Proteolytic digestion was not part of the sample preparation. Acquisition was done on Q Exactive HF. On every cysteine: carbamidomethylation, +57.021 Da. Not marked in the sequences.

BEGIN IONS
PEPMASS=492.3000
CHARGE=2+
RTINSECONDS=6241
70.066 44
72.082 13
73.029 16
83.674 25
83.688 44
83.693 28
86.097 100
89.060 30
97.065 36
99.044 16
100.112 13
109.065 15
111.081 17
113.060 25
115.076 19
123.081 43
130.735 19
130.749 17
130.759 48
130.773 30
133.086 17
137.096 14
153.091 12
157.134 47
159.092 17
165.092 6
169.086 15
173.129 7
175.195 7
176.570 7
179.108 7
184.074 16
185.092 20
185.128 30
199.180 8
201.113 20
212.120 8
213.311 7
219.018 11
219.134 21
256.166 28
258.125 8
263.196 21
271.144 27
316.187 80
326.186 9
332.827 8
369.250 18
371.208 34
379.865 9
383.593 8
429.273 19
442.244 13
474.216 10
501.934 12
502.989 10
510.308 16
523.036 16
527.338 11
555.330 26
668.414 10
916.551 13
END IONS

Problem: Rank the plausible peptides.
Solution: ALALWIPSL 0.99

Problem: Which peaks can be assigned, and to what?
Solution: P immonium = 70.07; L/I immonium = 86.10; a2 = 157.13; W immonium = 159.09; b2 = 185.13; y2 = 219.13; b3 = 256.17; y3 = 316.19; b4 = 369.25; int ALW = 371.21; y4 = 429.27; int LWIP = 510.31; a5 = 527.34; b5 = 555.33; b6 = 668.41

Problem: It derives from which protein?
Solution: Keratinocyte-associated protein 3 (KRTCAP3, Q53RY4), residues 163 to 171.

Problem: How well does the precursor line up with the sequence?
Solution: The m/z should be 492.2999 in theory, so the error is +0.3 ppm.

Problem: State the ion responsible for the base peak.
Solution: Peak at m/z 86.097, assigned L/I immonium: the immonium ion of leucine or isoleucine.

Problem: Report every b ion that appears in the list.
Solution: b2, b3, b4, b5 and b6.